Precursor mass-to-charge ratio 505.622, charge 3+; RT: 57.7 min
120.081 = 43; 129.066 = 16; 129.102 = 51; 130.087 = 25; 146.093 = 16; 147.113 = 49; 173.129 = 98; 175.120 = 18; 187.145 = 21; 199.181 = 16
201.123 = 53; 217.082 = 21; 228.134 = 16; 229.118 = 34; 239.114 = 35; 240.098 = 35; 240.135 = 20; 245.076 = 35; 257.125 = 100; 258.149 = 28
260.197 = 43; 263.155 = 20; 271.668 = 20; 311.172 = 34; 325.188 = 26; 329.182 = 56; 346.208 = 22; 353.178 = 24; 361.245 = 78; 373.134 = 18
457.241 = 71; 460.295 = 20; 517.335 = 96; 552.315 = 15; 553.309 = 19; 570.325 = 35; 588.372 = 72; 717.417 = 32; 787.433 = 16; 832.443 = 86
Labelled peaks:
  129.066 int. AG
  129.102 y1-18
  130.087 y1-17
  147.113 y1
  173.129 a2
  201.123 b2
  217.082 int. DE-28
  228.134 int. VQ
  229.118 int. LD
  245.076 int. DE
  257.125 int. QQ
  260.197 y2
  311.172 b3-18
  329.182 b3
  361.245 y3
  373.134 int. DEAG
  457.241 b4
  517.335 y5
  552.315 b5-18
  570.325 b5
  588.372 y6
  717.417 y7
  832.443 y8
Possible peptides:
* TVQQILDEAGVTLK [very strong]
Mods: none
Elemental formula: C66H115N17O23
Monoisotopic mass: 1513.8352 Da
Share of listed intensity explained: 74%
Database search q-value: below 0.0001
From protein: Elongation factor Ts (tsf, A0ABY6ICE8)
Position in protein: 256-269
Taxon: Streptomyces peucetius
Order not shown by the fragments: T1-V2, G10-V11

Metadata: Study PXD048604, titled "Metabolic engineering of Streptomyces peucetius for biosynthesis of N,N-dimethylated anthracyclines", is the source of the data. The material is from Streptomyces peucetius subsp. caesius. Enzyme used for proteolysis: trypsin. Note that the data were acquired on Q Exactive HF with HCD fragmentation.